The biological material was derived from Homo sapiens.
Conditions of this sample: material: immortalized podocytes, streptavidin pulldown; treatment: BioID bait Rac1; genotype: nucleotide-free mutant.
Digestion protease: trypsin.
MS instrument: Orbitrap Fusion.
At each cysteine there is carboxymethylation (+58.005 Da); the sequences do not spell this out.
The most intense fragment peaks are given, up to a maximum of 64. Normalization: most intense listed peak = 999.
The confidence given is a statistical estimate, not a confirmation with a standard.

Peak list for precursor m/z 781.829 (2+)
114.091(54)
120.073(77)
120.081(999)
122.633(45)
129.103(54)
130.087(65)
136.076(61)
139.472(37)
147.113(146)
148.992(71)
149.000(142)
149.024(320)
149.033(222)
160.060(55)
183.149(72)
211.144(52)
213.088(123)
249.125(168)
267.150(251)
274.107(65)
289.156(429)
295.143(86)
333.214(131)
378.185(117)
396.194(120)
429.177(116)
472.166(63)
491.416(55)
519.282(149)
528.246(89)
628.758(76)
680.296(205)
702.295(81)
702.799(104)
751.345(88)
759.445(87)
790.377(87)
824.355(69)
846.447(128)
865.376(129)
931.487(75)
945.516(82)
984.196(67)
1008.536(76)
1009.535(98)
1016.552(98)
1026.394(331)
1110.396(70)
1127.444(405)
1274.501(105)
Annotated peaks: y1 +K = 147.113; y3 +SV = 333.214; y5 +GE = 519.282; y6 +C = 680.296; y8 +NA = 865.376; y9 +C = 1026.394; y10 +T = 1127.444; y11 +F = 1274.501; b2 +[Acetyl]-VF = 289.156; y1-H2O = 129.103; y1-NH3 = 130.087; y10-NH3 = 1110.396; y11-H2O++ = 628.758; y12-H2O++ = 702.295; a1 = 114.091; internal FT = 249.125; internal FF-CO = 267.150; internal GES = 274.107; internal FF = 295.143; internal FFT-H2O = 378.185; internal FFT = 396.194; F immonium = 120.081; y12-H2O++ iso1 = 702.799
Hits:
1. [Acetyl]-VFFTCNACGESVK [99%]
Mods: acetylation on the N-terminus
Calculated monoisotopic mass: 1561.6429 Da
Bond coverage: 8 of 12
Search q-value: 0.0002
Protein match: Cell growth-regulating nucleolar protein (LYAR, Q9NX58)
Position in protein: 2-14
Neutral mass: 1561.643 Da